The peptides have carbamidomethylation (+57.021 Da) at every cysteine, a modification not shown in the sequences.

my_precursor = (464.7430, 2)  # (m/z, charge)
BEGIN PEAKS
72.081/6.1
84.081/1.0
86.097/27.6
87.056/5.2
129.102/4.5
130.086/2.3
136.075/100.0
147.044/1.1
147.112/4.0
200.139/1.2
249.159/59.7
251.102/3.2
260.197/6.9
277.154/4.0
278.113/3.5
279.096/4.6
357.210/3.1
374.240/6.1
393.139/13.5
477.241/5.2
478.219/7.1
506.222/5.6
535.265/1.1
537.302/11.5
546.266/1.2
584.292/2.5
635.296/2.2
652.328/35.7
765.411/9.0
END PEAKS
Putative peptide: YIDYNLK (99%)
Mods: none; Elemental formula: C44H65N9O13; Calculated monoisotopic mass: 927.4702 Da; Share of listed intensity explained: 92%; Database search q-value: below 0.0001; Protein's organism: Nasonia vitripennis; Observed mass: 927.471 Da; Order not fixed by the main ion series: none
Labelled peaks: 84.081 imm. K-NH3, 86.097 imm. L/I, 87.056 imm. N, 129.102 y1-H2O, 130.086 y1-NH3, 136.075 imm. Y, 147.112 y1, 249.159 a2, 251.102 internal-DY-CO, 260.197 y2, 277.154 b2, 278.113 internal-YN, 279.096 internal-DY, 357.210 y3-NH3, 374.240 y3, 393.139 internal-DYN, 506.222 internal-IDYN, 537.302 y4, 635.296 y5-NH3, 652.328 y5, 765.411 y6

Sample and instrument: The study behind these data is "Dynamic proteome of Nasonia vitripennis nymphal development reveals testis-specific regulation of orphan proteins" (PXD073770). Sample organism: Nasonia vitripennis. Enzymatic digestion was performed using trypsin. These spectra were measured on Q Exactive HF.